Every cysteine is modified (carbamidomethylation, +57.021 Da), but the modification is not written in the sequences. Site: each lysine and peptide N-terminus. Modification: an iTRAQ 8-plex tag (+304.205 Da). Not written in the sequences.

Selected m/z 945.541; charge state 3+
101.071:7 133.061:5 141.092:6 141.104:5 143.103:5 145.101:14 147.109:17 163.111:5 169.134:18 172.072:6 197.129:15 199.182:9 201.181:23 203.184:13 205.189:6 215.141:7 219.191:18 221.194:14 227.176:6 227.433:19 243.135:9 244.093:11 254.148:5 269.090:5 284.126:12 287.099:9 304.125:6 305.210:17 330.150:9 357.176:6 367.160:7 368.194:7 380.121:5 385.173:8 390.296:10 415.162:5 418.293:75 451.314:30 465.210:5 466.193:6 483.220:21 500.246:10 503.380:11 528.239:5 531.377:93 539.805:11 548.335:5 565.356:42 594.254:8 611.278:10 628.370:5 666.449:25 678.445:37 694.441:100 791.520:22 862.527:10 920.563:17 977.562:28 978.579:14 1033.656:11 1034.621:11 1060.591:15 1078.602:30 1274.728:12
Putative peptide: LLYPADTPVGNDQLLEILNK
Confidence in the match: 99%
Modifications: only the fixed ones | Formula: C115[13C]14H212N30[15N]2O38 | Calculated mass: 2833.6051 Da | Bonds covered: 13 of 19 | Observed mass: 2833.601 Da
Peak annotations:
451.314	y1
565.356	y2
678.445	y3
791.520	y4
920.563	y5
1033.656	y6
418.293	b1
531.377	b2
694.441	b3
862.527	b5
977.562	b6
1078.602	b7
1274.728	b9
548.335	y2-NH3
1060.591	b7-H2O
390.296	a1
503.380	a2
666.449	a3
169.134	int. PV-CO
172.072	int. GN
197.129	int. PV
227.176	int. LL
244.093	int. DQ
254.148	int. PVG
287.099	int. GND
357.176	int. DQL
483.220	int. PVGND
611.278	int. PVGNDQ
101.071	imm(Q)
305.210	tag ion

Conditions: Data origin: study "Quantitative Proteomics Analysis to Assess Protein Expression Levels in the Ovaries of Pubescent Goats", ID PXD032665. Source species: Capra hircus. Recorded for this sample: strain: Anhui white goat; material: ovary; itraq mix: prepubertal and pubertal ovaries. The digestion used trypsin. Analysis was carried out on Q Exactive HF.